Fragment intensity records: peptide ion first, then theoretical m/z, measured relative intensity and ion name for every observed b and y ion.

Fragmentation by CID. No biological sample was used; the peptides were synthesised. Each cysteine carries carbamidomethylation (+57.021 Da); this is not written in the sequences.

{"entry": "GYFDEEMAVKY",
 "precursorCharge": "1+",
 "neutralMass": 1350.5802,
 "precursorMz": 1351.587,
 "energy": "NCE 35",
 "data": [
  {"mz": 409.245, "intensity": 1, "label": "y3"},
  {"mz": 480.282, "intensity": 10, "label": "y4"},
  {"mz": 483.187, "intensity": 9, "label": "b4"},
  {"mz": 611.322, "intensity": 18, "label": "y5"},
  {"mz": 612.230, "intensity": 8, "label": "b5"},
  {"mz": 740.365, "intensity": 13, "label": "y6"},
  {"mz": 741.273, "intensity": 14, "label": "b6"},
  {"mz": 869.407, "intensity": 25, "label": "y7"},
  {"mz": 872.313, "intensity": 17, "label": "b7"},
  {"mz": 943.350, "intensity": 92, "label": "b8"},
  {"mz": 984.434, "intensity": 7, "label": "y8"},
  {"mz": 1042.419, "intensity": 100, "label": "b9"},
  {"mz": 1131.503, "intensity": 9, "label": "y9"},
  {"mz": 1170.514, "intensity": 8, "label": "b10"}
]}

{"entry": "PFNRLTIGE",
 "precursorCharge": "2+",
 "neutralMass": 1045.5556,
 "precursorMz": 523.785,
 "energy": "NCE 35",
 "data": [
  {"mz": 148.060, "intensity": 2, "label": "y1"},
  {"mz": 205.082, "intensity": 35, "label": "y2"},
  {"mz": 245.128, "intensity": 15, "label": "b2"},
  {"mz": 258.140, "intensity": 3, "label": "b4^2"},
  {"mz": 314.682, "intensity": 7, "label": "b5^2"},
  {"mz": 318.166, "intensity": 22, "label": "y3"},
  {"mz": 344.703, "intensity": 5, "label": "y6^2"},
  {"mz": 359.171, "intensity": 4, "label": "b3"},
  {"mz": 365.206, "intensity": 25, "label": "b6^2"},
  {"mz": 401.725, "intensity": 1, "label": "y7^2"},
  {"mz": 419.214, "intensity": 10, "label": "y4"},
  {"mz": 421.748, "intensity": 45, "label": "b7^2"},
  {"mz": 450.259, "intensity": 35, "label": "b8^2"},
  {"mz": 475.259, "intensity": 5, "label": "y8^2"},
  {"mz": 515.273, "intensity": 100, "label": "b4"},
  {"mz": 532.298, "intensity": 4, "label": "y5"},
  {"mz": 628.357, "intensity": 25, "label": "b5"},
  {"mz": 688.399, "intensity": 8, "label": "y6"},
  {"mz": 729.404, "intensity": 69, "label": "b6"},
  {"mz": 802.442, "intensity": 51, "label": "y7"},
  {"mz": 842.488, "intensity": 60, "label": "b7"},
  {"mz": 899.510, "intensity": 22, "label": "b8"},
  {"mz": 949.510, "intensity": 12, "label": "y8"}
]}

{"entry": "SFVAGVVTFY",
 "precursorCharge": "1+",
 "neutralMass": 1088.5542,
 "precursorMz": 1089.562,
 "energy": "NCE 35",
 "data": [
  {"mz": 462.235, "intensity": 4, "label": "b5"},
  {"mz": 529.266, "intensity": 4, "label": "y4"},
  {"mz": 561.303, "intensity": 34, "label": "b6"},
  {"mz": 660.372, "intensity": 40, "label": "b7"},
  {"mz": 685.356, "intensity": 4, "label": "y6"},
  {"mz": 756.393, "intensity": 8, "label": "y7"},
  {"mz": 761.419, "intensity": 36, "label": "b8"},
  {"mz": 855.461, "intensity": 6, "label": "y8"},
  {"mz": 908.488, "intensity": 100, "label": "b9"}
]}

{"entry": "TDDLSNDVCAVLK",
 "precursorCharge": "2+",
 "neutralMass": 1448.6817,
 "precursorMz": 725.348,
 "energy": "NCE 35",
 "data": [
  {"mz": 217.082, "intensity": 2, "label": "b2"},
  {"mz": 260.197, "intensity": 16, "label": "y2"},
  {"mz": 332.109, "intensity": 34, "label": "b3"},
  {"mz": 359.265, "intensity": 12, "label": "y3"},
  {"mz": 430.302, "intensity": 17, "label": "y4"},
  {"mz": 445.193, "intensity": 14, "label": "b4"},
  {"mz": 503.255, "intensity": 3, "label": "y9^2"},
  {"mz": 532.225, "intensity": 9, "label": "b5"},
  {"mz": 559.797, "intensity": 3, "label": "y10^2"},
  {"mz": 590.333, "intensity": 46, "label": "y5"},
  {"mz": 617.311, "intensity": 13, "label": "y11^2"},
  {"mz": 646.268, "intensity": 6, "label": "b6"},
  {"mz": 674.824, "intensity": 1, "label": "y12^2"},
  {"mz": 689.401, "intensity": 27, "label": "y6"},
  {"mz": 761.295, "intensity": 14, "label": "b7"},
  {"mz": 804.428, "intensity": 25, "label": "y7"},
  {"mz": 860.363, "intensity": 11, "label": "b8"},
  {"mz": 918.471, "intensity": 49, "label": "y8"},
  {"mz": 1005.503, "intensity": 100, "label": "y9"},
  {"mz": 1020.394, "intensity": 8, "label": "b9"},
  {"mz": 1091.431, "intensity": 9, "label": "b10"},
  {"mz": 1118.587, "intensity": 15, "label": "y10"},
  {"mz": 1190.499, "intensity": 28, "label": "b11"},
  {"mz": 1233.614, "intensity": 12, "label": "y11"},
  {"mz": 1303.583, "intensity": 16, "label": "b12"}
]}

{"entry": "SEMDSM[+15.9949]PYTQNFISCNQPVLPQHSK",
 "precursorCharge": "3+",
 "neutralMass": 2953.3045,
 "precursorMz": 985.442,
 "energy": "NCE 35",
 "data": [
  {"mz": 371.204, "intensity": 1, "label": "y3"},
  {"mz": 453.264, "intensity": 2, "label": "y8^2"},
  {"mz": 463.149, "intensity": 3, "label": "b4"},
  {"mz": 550.181, "intensity": 1, "label": "b5"},
  {"mz": 596.315, "intensity": 13, "label": "y5"},
  {"mz": 697.217, "intensity": 8, "label": "b6"},
  {"mz": 697.846, "intensity": 9, "label": "y12^2"},
  {"mz": 709.399, "intensity": 5, "label": "y6"},
  {"mz": 754.388, "intensity": 3, "label": "y13^2"},
  {"mz": 827.922, "intensity": 2, "label": "y14^2"},
  {"mz": 884.944, "intensity": 5, "label": "y15^2"},
  {"mz": 905.520, "intensity": 8, "label": "y8"},
  {"mz": 948.973, "intensity": 2, "label": "y16^2"},
  {"mz": 957.333, "intensity": 4, "label": "b8"},
  {"mz": 999.497, "intensity": 4, "label": "y17^2"},
  {"mz": 1058.380, "intensity": 2, "label": "b9"},
  {"mz": 1081.028, "intensity": 2, "label": "y18^2"},
  {"mz": 1129.555, "intensity": 100, "label": "y19^2"},
  {"mz": 1186.439, "intensity": 1, "label": "b10"},
  {"mz": 1203.073, "intensity": 11, "label": "y20^2"},
  {"mz": 1246.589, "intensity": 12, "label": "y21^2"},
  {"mz": 1300.482, "intensity": 1, "label": "b11"},
  {"mz": 1304.102, "intensity": 12, "label": "y22^2"},
  {"mz": 1307.652, "intensity": 1, "label": "y11"},
  {"mz": 1361.091, "intensity": 1, "label": "b23^2"},
  {"mz": 1369.622, "intensity": 6, "label": "y23^2"},
  {"mz": 1394.685, "intensity": 2, "label": "y12"},
  {"mz": 1560.635, "intensity": 2, "label": "b13"}
]}

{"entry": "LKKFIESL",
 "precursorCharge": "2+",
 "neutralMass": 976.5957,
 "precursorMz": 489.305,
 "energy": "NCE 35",
 "data": [
  {"mz": 219.134, "intensity": 35, "label": "y2"},
  {"mz": 242.186, "intensity": 23, "label": "b2"},
  {"mz": 348.177, "intensity": 7, "label": "y3"},
  {"mz": 370.281, "intensity": 8, "label": "b3"},
  {"mz": 380.242, "intensity": 7, "label": "b6^2"},
  {"mz": 423.758, "intensity": 46, "label": "b7^2"},
  {"mz": 432.763, "intensity": 58, "label": "y7^2"},
  {"mz": 461.261, "intensity": 7, "label": "y4"},
  {"mz": 517.350, "intensity": 14, "label": "b4"},
  {"mz": 608.329, "intensity": 9, "label": "y5"},
  {"mz": 630.434, "intensity": 31, "label": "b5"},
  {"mz": 736.424, "intensity": 100, "label": "y6"},
  {"mz": 759.476, "intensity": 50, "label": "b6"},
  {"mz": 846.508, "intensity": 12, "label": "b7"},
  {"mz": 864.519, "intensity": 16, "label": "y7"}
]}

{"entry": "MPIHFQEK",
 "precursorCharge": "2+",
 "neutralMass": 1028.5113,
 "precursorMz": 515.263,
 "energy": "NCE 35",
 "data": [
  {"mz": 229.101, "intensity": 4, "label": "b2"},
  {"mz": 240.125, "intensity": 2, "label": "b4^2"},
  {"mz": 276.155, "intensity": 3, "label": "y2"},
  {"mz": 342.185, "intensity": 29, "label": "b3"},
  {"mz": 344.674, "intensity": 10, "label": "y5^2"},
  {"mz": 377.689, "intensity": 5, "label": "b6^2"},
  {"mz": 401.216, "intensity": 32, "label": "y6^2"},
  {"mz": 404.214, "intensity": 4, "label": "y3"},
  {"mz": 442.210, "intensity": 1, "label": "b7^2"},
  {"mz": 449.743, "intensity": 100, "label": "y7^2"},
  {"mz": 479.243, "intensity": 11, "label": "b4"},
  {"mz": 551.282, "intensity": 29, "label": "y4"},
  {"mz": 626.312, "intensity": 5, "label": "b5"},
  {"mz": 688.341, "intensity": 59, "label": "y5"},
  {"mz": 754.370, "intensity": 11, "label": "b6"},
  {"mz": 801.425, "intensity": 32, "label": "y6"},
  {"mz": 883.413, "intensity": 15, "label": "b7"},
  {"mz": 898.478, "intensity": 40, "label": "y7"}
]}

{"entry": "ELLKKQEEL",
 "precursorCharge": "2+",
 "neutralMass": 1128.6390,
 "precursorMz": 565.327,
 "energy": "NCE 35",
 "data": [
  {"mz": 243.134, "intensity": 46, "label": "b2"},
  {"mz": 435.258, "intensity": 23, "label": "b7^2"},
  {"mz": 444.263, "intensity": 85, "label": "y7^2"},
  {"mz": 499.779, "intensity": 100, "label": "b8^2"},
  {"mz": 500.806, "intensity": 69, "label": "y8^2"},
  {"mz": 646.341, "intensity": 23, "label": "y5"},
  {"mz": 774.436, "intensity": 31, "label": "y6"},
  {"mz": 869.509, "intensity": 31, "label": "b7"},
  {"mz": 887.520, "intensity": 46, "label": "y7"}
]}

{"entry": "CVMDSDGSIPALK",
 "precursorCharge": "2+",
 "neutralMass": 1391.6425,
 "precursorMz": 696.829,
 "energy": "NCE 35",
 "data": [
  {"mz": 260.106, "intensity": 18, "label": "b2"},
  {"mz": 331.234, "intensity": 5, "label": "y3"},
  {"mz": 391.147, "intensity": 12, "label": "b3"},
  {"mz": 428.287, "intensity": 100, "label": "y4"},
  {"mz": 506.174, "intensity": 13, "label": "b4"},
  {"mz": 541.371, "intensity": 10, "label": "y5"},
  {"mz": 567.279, "intensity": 4, "label": "y11^2"},
  {"mz": 593.206, "intensity": 6, "label": "b5"},
  {"mz": 616.813, "intensity": 1, "label": "y12^2"},
  {"mz": 628.403, "intensity": 5, "label": "y6"},
  {"mz": 685.424, "intensity": 16, "label": "y7"},
  {"mz": 708.233, "intensity": 5, "label": "b6"},
  {"mz": 765.254, "intensity": 3, "label": "b7"},
  {"mz": 800.451, "intensity": 15, "label": "y8"},
  {"mz": 852.286, "intensity": 7, "label": "b8"},
  {"mz": 887.483, "intensity": 20, "label": "y9"},
  {"mz": 965.370, "intensity": 36, "label": "b9"},
  {"mz": 1002.510, "intensity": 31, "label": "y10"},
  {"mz": 1062.423, "intensity": 3, "label": "b10"},
  {"mz": 1133.460, "intensity": 64, "label": "b11"},
  {"mz": 1246.544, "intensity": 6, "label": "b12"}
]}

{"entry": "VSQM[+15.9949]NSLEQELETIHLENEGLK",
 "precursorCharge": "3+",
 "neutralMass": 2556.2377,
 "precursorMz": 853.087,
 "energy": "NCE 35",
 "data": [
  {"mz": 315.166, "intensity": 2, "label": "b3"},
  {"mz": 317.218, "intensity": 5, "label": "y3"},
  {"mz": 345.177, "intensity": 1, "label": "y6^2"},
  {"mz": 446.261, "intensity": 2, "label": "y4"},
  {"mz": 462.202, "intensity": 6, "label": "b4"},
  {"mz": 470.248, "intensity": 11, "label": "y8^2"},
  {"mz": 526.790, "intensity": 4, "label": "y9^2"},
  {"mz": 560.304, "intensity": 6, "label": "y5"},
  {"mz": 576.245, "intensity": 6, "label": "b5"},
  {"mz": 577.314, "intensity": 12, "label": "y10^2"},
  {"mz": 641.836, "intensity": 7, "label": "y11^2"},
  {"mz": 663.277, "intensity": 2, "label": "b6"},
  {"mz": 689.346, "intensity": 12, "label": "y6"},
  {"mz": 698.378, "intensity": 14, "label": "y12^2"},
  {"mz": 762.899, "intensity": 18, "label": "y13^2"},
  {"mz": 776.361, "intensity": 6, "label": "b7"},
  {"mz": 802.430, "intensity": 24, "label": "y7"},
  {"mz": 826.928, "intensity": 21, "label": "y14^2"},
  {"mz": 878.415, "intensity": 2, "label": "b15^2"},
  {"mz": 891.449, "intensity": 68, "label": "y15^2"},
  {"mz": 905.403, "intensity": 5, "label": "b8"},
  {"mz": 939.489, "intensity": 33, "label": "y8"},
  {"mz": 947.991, "intensity": 69, "label": "y16^2"},
  {"mz": 991.507, "intensity": 69, "label": "y17^2"},
  {"mz": 999.478, "intensity": 4, "label": "b17^2"},
  {"mz": 1033.462, "intensity": 2, "label": "b9"},
  {"mz": 1048.529, "intensity": 93, "label": "y18^2"},
  {"mz": 1052.573, "intensity": 6, "label": "y9"},
  {"mz": 1121.021, "intensity": 4, "label": "b19^2"},
  {"mz": 1122.047, "intensity": 100, "label": "y19^2"},
  {"mz": 1149.531, "intensity": 4, "label": "b20^2"},
  {"mz": 1153.621, "intensity": 8, "label": "y10"},
  {"mz": 1162.505, "intensity": 6, "label": "b10"},
  {"mz": 1186.076, "intensity": 13, "label": "y20^2"},
  {"mz": 1206.073, "intensity": 2, "label": "b21^2"},
  {"mz": 1229.592, "intensity": 7, "label": "y21^2"},
  {"mz": 1275.589, "intensity": 2, "label": "b11"},
  {"mz": 1282.664, "intensity": 6, "label": "y11"},
  {"mz": 1395.748, "intensity": 2, "label": "y12"},
  {"mz": 1404.631, "intensity": 2, "label": "b12"}
]}

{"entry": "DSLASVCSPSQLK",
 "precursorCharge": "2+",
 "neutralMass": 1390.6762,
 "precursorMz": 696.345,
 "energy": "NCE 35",
 "data": [
  {"mz": 260.197, "intensity": 4, "label": "y2"},
  {"mz": 316.150, "intensity": 8, "label": "b3"},
  {"mz": 387.187, "intensity": 13, "label": "b4"},
  {"mz": 388.255, "intensity": 3, "label": "y3"},
  {"mz": 474.219, "intensity": 7, "label": "b5"},
  {"mz": 475.287, "intensity": 4, "label": "y4"},
  {"mz": 503.255, "intensity": 1, "label": "y9^2"},
  {"mz": 538.774, "intensity": 6, "label": "y10^2"},
  {"mz": 572.340, "intensity": 26, "label": "y5"},
  {"mz": 573.288, "intensity": 17, "label": "b6"},
  {"mz": 595.316, "intensity": 13, "label": "y11^2"},
  {"mz": 638.832, "intensity": 9, "label": "y12^2"},
  {"mz": 659.372, "intensity": 42, "label": "y6"},
  {"mz": 733.319, "intensity": 12, "label": "b7"},
  {"mz": 819.403, "intensity": 100, "label": "y7"},
  {"mz": 820.351, "intensity": 36, "label": "b8"},
  {"mz": 917.403, "intensity": 1, "label": "b9"},
  {"mz": 918.471, "intensity": 24, "label": "y8"},
  {"mz": 1004.435, "intensity": 2, "label": "b10"},
  {"mz": 1005.503, "intensity": 52, "label": "y9"},
  {"mz": 1076.541, "intensity": 16, "label": "y10"},
  {"mz": 1132.494, "intensity": 7, "label": "b11"},
  {"mz": 1245.578, "intensity": 10, "label": "b12"}
]}

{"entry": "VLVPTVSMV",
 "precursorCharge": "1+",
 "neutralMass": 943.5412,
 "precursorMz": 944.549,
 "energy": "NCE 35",
 "data": [
  {"mz": 312.228, "intensity": 2, "label": "b3"},
  {"mz": 510.329, "intensity": 9, "label": "b5"},
  {"mz": 609.397, "intensity": 27, "label": "b6"},
  {"mz": 633.328, "intensity": 100, "label": "y6"},
  {"mz": 696.429, "intensity": 8, "label": "b7"},
  {"mz": 732.396, "intensity": 14, "label": "y7"},
  {"mz": 827.470, "intensity": 40, "label": "b8"},
  {"mz": 845.480, "intensity": 4, "label": "y8"}
]}

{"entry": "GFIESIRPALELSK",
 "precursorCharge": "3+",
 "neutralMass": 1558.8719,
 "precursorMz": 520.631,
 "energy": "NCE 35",
 "data": [
  {"mz": 205.097, "intensity": 8, "label": "b2"},
  {"mz": 318.181, "intensity": 6, "label": "b3"},
  {"mz": 379.226, "intensity": 3, "label": "y7^2"},
  {"mz": 402.224, "intensity": 13, "label": "b7^2"},
  {"mz": 447.224, "intensity": 5, "label": "b4"},
  {"mz": 457.277, "intensity": 6, "label": "y8^2"},
  {"mz": 486.269, "intensity": 2, "label": "b9^2"},
  {"mz": 513.819, "intensity": 9, "label": "y9^2"},
  {"mz": 534.256, "intensity": 2, "label": "b5"},
  {"mz": 557.335, "intensity": 19, "label": "y10^2"},
  {"mz": 621.856, "intensity": 59, "label": "y11^2"},
  {"mz": 647.340, "intensity": 1, "label": "b6"},
  {"mz": 678.398, "intensity": 100, "label": "y12^2"},
  {"mz": 757.445, "intensity": 16, "label": "y7"}
]}

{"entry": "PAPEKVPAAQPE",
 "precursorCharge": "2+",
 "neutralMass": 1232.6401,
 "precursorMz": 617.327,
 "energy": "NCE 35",
 "data": [
  {"mz": 245.113, "intensity": 24, "label": "y2"},
  {"mz": 373.172, "intensity": 2, "label": "y3"},
  {"mz": 395.193, "intensity": 1, "label": "b4"},
  {"mz": 495.274, "intensity": 4, "label": "b10^2"},
  {"mz": 515.246, "intensity": 3, "label": "y5"},
  {"mz": 523.287, "intensity": 3, "label": "b5"},
  {"mz": 533.282, "intensity": 100, "label": "y10^2"},
  {"mz": 543.801, "intensity": 7, "label": "b11^2"},
  {"mz": 568.801, "intensity": 5, "label": "y11^2"},
  {"mz": 711.367, "intensity": 3, "label": "y7"},
  {"mz": 790.446, "intensity": 1, "label": "b8"},
  {"mz": 839.462, "intensity": 3, "label": "y8"},
  {"mz": 861.483, "intensity": 4, "label": "b9"},
  {"mz": 989.541, "intensity": 40, "label": "b10"},
  {"mz": 1065.557, "intensity": 16, "label": "y10"},
  {"mz": 1086.594, "intensity": 1, "label": "b11"}
]}